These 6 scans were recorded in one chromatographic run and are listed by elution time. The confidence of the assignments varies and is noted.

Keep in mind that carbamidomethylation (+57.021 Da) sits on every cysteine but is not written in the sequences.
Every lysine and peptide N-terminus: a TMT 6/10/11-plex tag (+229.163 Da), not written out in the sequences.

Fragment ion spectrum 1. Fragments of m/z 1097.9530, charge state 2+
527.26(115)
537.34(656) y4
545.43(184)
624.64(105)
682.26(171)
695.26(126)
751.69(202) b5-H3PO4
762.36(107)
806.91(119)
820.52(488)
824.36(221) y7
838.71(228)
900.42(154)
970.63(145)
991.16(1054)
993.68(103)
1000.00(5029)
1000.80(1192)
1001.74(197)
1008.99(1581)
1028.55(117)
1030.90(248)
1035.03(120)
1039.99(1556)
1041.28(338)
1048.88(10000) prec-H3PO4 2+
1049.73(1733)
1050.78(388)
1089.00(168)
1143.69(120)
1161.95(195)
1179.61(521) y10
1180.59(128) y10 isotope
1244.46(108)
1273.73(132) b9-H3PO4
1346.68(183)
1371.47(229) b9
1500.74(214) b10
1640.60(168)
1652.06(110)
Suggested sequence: VSEHS[+79.9663]S[+79.9663]PEEEASPHQR
Posterior probability: 70%
Other possibilities: VS[+79.9663]EHSS[+79.9663]PEEEASPHQR - 30%
Too few site-determining ions to place the modification firmly.

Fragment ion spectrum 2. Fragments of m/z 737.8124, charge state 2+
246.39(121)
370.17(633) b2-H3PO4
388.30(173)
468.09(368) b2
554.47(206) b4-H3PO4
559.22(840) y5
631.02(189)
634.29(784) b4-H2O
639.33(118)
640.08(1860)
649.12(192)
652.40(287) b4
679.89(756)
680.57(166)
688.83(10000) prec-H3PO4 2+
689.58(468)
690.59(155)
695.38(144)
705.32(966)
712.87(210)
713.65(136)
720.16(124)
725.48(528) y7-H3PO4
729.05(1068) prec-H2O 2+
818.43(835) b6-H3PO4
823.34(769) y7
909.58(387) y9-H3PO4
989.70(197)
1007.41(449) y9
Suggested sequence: AS[+79.9663]PSPS[+79.9663]PSEAR
Posterior probability: 85%
Other possibilities: another sequence or form - 15%
Matched intensity: 74% | Bond coverage: 3 of 10

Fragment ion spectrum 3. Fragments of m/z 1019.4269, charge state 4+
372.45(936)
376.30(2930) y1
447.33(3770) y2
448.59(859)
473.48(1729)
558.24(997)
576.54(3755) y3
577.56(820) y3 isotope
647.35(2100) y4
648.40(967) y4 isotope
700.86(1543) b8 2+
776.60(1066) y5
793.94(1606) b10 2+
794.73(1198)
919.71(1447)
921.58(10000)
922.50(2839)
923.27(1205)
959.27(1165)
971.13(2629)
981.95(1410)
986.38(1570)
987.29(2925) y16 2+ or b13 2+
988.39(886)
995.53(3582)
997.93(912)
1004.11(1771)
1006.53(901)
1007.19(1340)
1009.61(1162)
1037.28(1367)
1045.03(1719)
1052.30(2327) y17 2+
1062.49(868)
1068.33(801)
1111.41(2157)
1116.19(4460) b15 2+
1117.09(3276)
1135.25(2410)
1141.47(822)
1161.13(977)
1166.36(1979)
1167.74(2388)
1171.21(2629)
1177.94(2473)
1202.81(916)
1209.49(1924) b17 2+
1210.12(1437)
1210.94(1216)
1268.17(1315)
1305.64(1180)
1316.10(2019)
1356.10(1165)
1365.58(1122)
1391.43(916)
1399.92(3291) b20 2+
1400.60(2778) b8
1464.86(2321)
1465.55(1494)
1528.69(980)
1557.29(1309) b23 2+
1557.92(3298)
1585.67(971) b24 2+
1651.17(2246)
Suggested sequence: EGS[+79.9663]SEKDEGEQEEEEGET[+79.9663]EAEGEGEEAEAK
Posterior probability: 45%
Other possibilities: EGSS[+79.9663]EKDEGEQEEEEGET[+79.9663]EAEGEGEEAEAK - 40%; another sequence or form - 15%
Too few site-determining ions to place the modification firmly.

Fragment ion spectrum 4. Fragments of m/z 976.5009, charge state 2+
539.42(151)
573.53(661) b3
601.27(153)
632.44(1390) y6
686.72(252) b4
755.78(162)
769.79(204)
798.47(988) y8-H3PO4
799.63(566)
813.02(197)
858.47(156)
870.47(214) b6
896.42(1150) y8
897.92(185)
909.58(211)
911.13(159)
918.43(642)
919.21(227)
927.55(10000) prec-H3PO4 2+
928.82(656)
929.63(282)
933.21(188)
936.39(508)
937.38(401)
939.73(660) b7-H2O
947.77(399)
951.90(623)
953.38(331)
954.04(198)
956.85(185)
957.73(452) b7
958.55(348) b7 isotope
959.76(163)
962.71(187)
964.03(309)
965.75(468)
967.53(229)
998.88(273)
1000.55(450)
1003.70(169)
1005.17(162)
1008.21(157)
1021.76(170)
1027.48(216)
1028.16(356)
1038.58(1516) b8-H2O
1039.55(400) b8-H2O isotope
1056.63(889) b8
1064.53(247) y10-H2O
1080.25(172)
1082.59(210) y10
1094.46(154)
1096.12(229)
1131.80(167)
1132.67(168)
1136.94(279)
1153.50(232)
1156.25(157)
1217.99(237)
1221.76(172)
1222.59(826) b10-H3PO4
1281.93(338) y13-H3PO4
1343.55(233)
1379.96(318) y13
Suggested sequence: DLDLLASVPS[+79.9663]PSSVSR
Posterior probability: 95%
Matched intensity: 63% | Bond coverage: 6 of 15

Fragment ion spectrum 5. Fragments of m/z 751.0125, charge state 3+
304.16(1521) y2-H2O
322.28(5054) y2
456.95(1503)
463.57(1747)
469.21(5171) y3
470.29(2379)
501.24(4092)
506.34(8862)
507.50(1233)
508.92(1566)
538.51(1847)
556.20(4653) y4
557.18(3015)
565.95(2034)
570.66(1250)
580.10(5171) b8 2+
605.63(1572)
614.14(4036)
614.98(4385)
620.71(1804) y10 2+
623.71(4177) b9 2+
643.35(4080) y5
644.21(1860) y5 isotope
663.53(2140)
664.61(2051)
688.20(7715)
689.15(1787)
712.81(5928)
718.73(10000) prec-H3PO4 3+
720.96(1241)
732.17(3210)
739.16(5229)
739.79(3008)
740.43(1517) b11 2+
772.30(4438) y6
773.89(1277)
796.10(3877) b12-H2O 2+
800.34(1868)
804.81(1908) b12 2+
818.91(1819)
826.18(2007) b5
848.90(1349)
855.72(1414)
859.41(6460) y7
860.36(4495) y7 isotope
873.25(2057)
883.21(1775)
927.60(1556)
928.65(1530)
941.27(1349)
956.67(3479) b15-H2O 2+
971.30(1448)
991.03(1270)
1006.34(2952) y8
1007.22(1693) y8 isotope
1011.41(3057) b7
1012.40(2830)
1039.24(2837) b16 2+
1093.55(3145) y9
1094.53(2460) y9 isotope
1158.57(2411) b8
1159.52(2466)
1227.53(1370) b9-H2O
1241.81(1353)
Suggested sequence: SQS[+79.9663]LTNAFSFSESSFFR
Posterior probability: 65%
Other possibilities: SQSLT[+79.9663]NAFSFSESSFFR - 20%; S[+79.9663]QSLTNAFSFSESSFFR - 15%
Too few site-determining ions to place the modification firmly.

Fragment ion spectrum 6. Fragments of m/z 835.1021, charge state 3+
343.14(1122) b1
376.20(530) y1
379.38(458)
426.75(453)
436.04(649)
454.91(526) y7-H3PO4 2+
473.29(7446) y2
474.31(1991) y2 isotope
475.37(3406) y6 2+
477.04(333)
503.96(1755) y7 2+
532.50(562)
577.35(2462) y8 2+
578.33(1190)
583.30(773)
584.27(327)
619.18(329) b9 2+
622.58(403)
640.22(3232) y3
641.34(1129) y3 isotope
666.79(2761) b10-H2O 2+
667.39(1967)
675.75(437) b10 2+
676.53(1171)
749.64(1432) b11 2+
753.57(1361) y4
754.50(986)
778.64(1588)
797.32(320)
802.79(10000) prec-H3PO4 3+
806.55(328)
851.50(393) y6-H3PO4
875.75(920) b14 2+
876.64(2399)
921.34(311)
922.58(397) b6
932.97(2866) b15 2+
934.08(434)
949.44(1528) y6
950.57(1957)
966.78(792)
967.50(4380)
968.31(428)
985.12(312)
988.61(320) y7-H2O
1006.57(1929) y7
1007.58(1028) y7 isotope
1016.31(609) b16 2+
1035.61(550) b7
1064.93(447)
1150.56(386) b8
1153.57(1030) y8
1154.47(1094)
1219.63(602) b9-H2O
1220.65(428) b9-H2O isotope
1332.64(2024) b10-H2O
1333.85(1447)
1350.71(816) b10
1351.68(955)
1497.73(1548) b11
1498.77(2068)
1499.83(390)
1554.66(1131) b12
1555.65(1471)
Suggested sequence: LPS[+79.9663]ISDLDSIFGPVLS[+79.9663]PK
Posterior probability: 80%
Other possibilities: LPSIS[+79.9663]DLDSIFGPVLS[+79.9663]PK - 20%
Too few site-determining ions to place the modification firmly.

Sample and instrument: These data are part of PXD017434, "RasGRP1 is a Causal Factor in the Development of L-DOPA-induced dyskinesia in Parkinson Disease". The sample is from Mus musculus. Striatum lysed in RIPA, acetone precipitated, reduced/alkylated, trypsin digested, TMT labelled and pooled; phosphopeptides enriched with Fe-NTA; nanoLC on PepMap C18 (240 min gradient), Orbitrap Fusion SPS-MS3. Recorded for this sample: material: striatum; treatment: L-DOPA; extract: phosphopeptide enrichment (Fe-NTA). The protein sample was treated with trypsin for digestion. Fragmentation: CID; instrument: Orbitrap Fusion. Expect fragment mass errors of up to 0.5 m/z.